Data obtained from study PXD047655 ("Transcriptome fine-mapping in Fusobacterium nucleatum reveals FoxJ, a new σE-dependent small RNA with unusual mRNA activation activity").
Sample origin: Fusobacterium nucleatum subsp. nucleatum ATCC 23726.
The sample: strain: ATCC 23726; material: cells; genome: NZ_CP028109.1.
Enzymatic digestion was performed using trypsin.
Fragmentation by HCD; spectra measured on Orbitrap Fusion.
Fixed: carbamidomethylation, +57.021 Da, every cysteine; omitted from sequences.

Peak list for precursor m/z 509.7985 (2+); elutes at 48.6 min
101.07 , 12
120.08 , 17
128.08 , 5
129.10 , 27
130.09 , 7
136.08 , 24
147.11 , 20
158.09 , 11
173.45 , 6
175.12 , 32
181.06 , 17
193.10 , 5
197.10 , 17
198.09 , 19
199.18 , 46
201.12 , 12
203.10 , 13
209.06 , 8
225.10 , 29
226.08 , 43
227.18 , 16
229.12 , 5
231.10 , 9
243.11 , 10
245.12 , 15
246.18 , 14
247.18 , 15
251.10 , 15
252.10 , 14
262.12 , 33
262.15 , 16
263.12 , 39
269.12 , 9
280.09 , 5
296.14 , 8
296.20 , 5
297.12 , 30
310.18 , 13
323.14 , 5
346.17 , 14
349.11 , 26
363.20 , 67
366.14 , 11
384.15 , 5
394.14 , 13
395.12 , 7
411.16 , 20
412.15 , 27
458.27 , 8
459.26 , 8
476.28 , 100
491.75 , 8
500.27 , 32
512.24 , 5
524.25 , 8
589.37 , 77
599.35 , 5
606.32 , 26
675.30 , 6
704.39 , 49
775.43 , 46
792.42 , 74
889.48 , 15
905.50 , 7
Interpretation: IISVGTTATR
Confidence in the match: good, 90%
PTMs: none | Theoretical neutral mass: 1017.5819 Da | Mass error: +0.6 ppm | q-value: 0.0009 | Taxon: Fusobacterium nucleatum | Measured neutral mass: 1017.582 Da | Residues the ladder does not order: S3-V4, G5-T9
Peak annotations: y_1-NH3 at 158.09 | y_1 at 175.12 | a_2 at 199.18 | b_2 at 227.18 | b_3-H2O at 296.20 | y_6 at 606.32 | y_8 at 792.42 | y_9 at 905.50
Apparently also in the isolation window: QNADILTSR, charge 2, m/z 509.27; its peaks: b_2 at 243.11 | y_2 at 262.15 | y_3 at 363.20 | y_4 at 476.28 | y_5 at 589.37 | y_6 at 704.39 | y_7 at 775.43 | y_8 at 889.48